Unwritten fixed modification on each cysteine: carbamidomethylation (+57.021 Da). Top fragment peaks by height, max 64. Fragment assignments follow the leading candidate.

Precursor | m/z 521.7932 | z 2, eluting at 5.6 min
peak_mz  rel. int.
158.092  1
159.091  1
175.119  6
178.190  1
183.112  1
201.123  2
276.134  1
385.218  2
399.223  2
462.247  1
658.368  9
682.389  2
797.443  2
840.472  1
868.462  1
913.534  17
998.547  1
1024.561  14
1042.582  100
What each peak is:
* 175.119 = y(1)
* 462.247 = y(3)
* 658.368 = y(5)
* 913.534 = y(7)
* 385.218 = b(3)
* 682.389 = b(6)
* 868.462 = b(7)
* 158.092 = y(1)-NH3
* 797.443 = y(6)-NH3
* 399.223 = y(6)-NH3++
* 201.123 = a(2)
* 840.472 = a(7)
* 1042.582 = precursor
* 159.091 = imm(W)
Putative peptide: EVRPVTWR
Confidence in the match: confident, 98%
Other candidates: -
Modified residues: none
Formula: C47H75N15O12
Monoisotopic mass: 1041.5720 Da
Error: -0.1 ppm
Precursor neutral mass: 1041.572 Da
Residues whose order the peaks leave open: V2-R3, P4-V5

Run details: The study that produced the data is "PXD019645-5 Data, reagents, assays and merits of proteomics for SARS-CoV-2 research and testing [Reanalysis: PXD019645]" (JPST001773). The protein sample was treated with trypsin for digestion. The mass spectrometer was Orbitrap Fusion Lumos.